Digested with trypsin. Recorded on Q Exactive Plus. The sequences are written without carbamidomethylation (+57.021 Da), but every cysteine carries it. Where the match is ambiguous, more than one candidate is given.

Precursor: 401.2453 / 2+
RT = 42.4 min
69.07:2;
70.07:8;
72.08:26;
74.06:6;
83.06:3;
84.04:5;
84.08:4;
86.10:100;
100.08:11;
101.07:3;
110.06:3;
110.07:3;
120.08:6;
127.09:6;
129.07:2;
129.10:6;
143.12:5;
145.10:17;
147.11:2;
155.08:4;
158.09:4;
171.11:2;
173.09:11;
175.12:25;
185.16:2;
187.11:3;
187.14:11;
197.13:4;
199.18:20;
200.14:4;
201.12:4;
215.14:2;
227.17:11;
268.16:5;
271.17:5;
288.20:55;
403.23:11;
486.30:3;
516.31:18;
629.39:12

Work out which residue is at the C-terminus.
Residue: arginine (R).

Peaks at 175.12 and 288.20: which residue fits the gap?
Gap 113.08: leucine or isoleucine (L/I), residue mass 113.08.

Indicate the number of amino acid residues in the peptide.
Peptide length = 7 residues.

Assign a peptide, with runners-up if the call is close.
ATILDLR
Match confidence: 0.99

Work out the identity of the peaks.
175.12 [y1], 288.20 [y2], 403.23 [y3], 516.31 [y4], 629.39 [y5], 173.09 [b2], 158.09 [y1-NH3], 271.17 [y2-NH3], 155.08 [b2-H2O], 268.16 [b3-H2O], 145.10 [a2], 187.14 [internal-TI-CO], 197.13 [internal-TI-H2O], 199.18 [internal-IL-CO], 215.14 [internal-TI], 227.17 [internal-IL], 74.06 [T immonium], 86.10 [L/I immonium]

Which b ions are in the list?
b2.

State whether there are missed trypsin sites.
Count: 0.

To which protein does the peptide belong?
Exocyst complex component Sec3 C-terminal domain-containing protein (PHATRDRAFT_44465, B7FU75), residues 1017 to 1023.

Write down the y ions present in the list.
y1, y2, y3, y4 and y5.